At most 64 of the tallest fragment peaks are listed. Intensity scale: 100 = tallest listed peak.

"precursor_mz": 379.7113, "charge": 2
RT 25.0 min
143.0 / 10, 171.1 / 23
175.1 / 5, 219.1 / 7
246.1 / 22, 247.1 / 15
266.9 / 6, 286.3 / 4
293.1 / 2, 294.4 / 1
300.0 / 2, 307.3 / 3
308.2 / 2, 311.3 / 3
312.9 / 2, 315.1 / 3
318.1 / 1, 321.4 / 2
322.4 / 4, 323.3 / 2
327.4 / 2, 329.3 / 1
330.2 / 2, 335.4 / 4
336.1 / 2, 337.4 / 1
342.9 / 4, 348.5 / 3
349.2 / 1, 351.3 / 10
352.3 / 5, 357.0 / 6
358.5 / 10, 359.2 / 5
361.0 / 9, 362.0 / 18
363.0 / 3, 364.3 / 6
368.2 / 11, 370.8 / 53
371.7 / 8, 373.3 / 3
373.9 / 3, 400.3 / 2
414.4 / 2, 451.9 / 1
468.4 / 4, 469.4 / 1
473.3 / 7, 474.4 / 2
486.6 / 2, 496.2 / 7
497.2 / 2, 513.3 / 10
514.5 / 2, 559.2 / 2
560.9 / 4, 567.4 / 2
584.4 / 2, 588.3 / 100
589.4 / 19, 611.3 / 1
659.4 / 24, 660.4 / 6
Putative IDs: {"VADNIAR": 0.99}
PTMs: none
Elemental formula: C31H55N11O11
Theoretical neutral mass: 757.4083 Da
Mass error: -0.3 ppm
Cleavages seen: 6 of 6
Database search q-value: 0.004
Precursor neutral mass: 757.408 Da
Marked peaks: 175.1 (y1 +R); 246.1 (y2 +A); 359.2 (y3 +I); 473.3 (y4 +N); 588.3 (y5 +D); 659.4 (y6 +A); 171.1 (b2 +VA); 400.3 (b4 +DN); 513.3 (b5 +I); 496.2 (b5-NH3); 567.4 (b6-NH3); 143.0 (a2); 370.8 (precursor-H2O^2+); 474.4 (y4 13C); 497.2 (b5-NH3 13C); 589.4 (y5 13C); 660.4 (y6 13C)

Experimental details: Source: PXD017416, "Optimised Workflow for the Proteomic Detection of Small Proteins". Sample details: organism: Bacillus subtilis; strain: 168 trp+; material: cells; extract: Arg-C digest; method: LTQ Orbitrap Elite, CID. Tandem mass spectra were obtained by CID. Expect fragment mass errors of up to 0.5 m/z.